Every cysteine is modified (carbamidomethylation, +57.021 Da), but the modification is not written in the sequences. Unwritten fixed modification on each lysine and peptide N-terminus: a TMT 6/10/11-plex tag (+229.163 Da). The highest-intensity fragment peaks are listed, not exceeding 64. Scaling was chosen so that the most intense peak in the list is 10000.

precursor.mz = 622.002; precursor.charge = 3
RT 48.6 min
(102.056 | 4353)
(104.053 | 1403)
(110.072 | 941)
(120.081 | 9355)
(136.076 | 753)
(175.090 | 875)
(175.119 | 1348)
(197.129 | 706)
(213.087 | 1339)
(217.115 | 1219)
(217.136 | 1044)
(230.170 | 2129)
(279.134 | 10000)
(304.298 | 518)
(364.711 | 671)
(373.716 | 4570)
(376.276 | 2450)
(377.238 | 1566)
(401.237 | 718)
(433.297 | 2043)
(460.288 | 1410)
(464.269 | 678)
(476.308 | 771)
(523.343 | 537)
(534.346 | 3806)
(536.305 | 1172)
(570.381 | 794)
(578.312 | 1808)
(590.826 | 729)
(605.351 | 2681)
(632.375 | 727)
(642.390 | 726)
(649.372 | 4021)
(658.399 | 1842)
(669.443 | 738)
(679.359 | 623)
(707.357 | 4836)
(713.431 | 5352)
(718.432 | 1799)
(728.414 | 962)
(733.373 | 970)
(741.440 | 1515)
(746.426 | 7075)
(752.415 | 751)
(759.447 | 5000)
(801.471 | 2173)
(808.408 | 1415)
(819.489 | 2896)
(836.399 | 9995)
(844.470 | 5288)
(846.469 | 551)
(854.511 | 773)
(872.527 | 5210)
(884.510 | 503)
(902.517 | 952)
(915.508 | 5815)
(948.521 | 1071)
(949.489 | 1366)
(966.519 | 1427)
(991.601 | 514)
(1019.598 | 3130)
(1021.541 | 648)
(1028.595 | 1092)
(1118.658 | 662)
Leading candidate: FSNEEIAMAT[Dehydrated]VTALR 85% / something unlisted 15%
Chemical formula: C79[13C]4H135N20[15N]O25S | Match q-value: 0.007
Matched peaks: 102.056: immonium E, 104.053: immonium M, 120.081: immonium F, 175.119: y1, 230.170: tag ion, 377.238: b1, 460.288: y4, 464.269: b2, 578.312: b3, 642.390: y6, 679.359: a4, 707.357: b4, 713.431: y7, 808.408: a5, 836.399: b5, 844.470: y8, 915.508: y9, 949.489: b6, 1028.595: y10

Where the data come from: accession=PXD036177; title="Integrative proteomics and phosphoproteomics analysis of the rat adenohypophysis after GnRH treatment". Taxon: Rattus norvegicus. Experimental condition: material: adenohypophysis; multiplexed conditions: negative control and GnRH (gonadorelin) treated. Proteins were proteolysed with trypsin. Note that the data were acquired on Q Exactive HF with HCD fragmentation.